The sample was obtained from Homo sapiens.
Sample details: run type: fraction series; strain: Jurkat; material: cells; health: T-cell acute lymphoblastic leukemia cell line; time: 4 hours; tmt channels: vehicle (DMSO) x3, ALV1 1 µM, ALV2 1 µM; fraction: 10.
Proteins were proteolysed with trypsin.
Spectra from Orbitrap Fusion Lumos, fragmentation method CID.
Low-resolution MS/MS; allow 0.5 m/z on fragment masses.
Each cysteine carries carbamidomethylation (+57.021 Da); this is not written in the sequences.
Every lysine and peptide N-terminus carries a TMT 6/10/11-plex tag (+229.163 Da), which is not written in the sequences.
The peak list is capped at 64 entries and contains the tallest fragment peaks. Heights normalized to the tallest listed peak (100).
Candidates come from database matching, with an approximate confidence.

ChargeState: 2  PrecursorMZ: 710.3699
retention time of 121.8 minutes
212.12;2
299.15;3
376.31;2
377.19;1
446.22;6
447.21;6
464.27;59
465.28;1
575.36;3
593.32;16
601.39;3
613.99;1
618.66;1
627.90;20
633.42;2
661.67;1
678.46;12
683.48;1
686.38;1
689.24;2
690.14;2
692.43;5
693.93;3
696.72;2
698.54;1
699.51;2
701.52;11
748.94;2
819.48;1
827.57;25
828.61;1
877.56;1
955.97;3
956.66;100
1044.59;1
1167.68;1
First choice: QNELLEPNSF
Reliability: 90%
Calculated monoisotopic mass: 1418.7244 Da
Intensity explained: 76%
Bonds covered: 4 of 9
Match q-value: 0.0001
Protein match: ETS-related transcription factor Elf-1 (ELF1, P32519)
Residues the ladder does not order: Q1-E3, P7-N8, S9-F10
Fragment assignments: [(464.27, "y4"), (593.32, "y5"), (601.39, "b3"), (827.57, "b5"), (956.66, "b6"), (1167.68, "b8"), (446.22, "y4-18"), (447.21, "y4-17"), (575.36, "y5-18"), (701.52, "prec-18^2+"), (465.28, "y4 13C"), (828.61, "b5 13C")]